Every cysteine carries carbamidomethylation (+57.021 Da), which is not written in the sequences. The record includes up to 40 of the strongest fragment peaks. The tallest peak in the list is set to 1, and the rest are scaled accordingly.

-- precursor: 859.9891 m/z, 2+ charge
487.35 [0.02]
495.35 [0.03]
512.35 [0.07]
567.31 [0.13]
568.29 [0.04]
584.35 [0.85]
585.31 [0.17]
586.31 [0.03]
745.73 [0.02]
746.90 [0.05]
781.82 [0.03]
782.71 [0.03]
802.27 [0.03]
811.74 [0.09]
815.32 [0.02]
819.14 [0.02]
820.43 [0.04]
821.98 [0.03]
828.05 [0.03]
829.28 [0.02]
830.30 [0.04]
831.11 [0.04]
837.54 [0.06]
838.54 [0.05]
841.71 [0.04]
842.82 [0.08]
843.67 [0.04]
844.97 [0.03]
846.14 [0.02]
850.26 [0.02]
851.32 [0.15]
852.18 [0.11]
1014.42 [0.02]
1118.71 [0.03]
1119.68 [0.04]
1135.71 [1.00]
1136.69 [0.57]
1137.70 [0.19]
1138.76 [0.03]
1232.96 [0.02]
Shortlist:
1) RLAQDPALKYQFLR (prob. 60%)
Precursor neutral mass: 1717.964 Da
Peaks accounted for:
  567.31 b5-NH3
  584.35 b5
  585.31 b5 isotope
  851.32 precursor-H2O²⁺
  1118.71 y9-NH3
  1135.71 y9
  1136.69 y9 isotope

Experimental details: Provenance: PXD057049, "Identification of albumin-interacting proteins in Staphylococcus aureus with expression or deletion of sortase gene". Sample from Staphylococcus aureus. Proteins were subjected to digestion with trypsin. Fragmentation by CID; spectra measured on LTQ Orbitrap Elite. The fragment scans are low resolution (about ±0.5 m/z).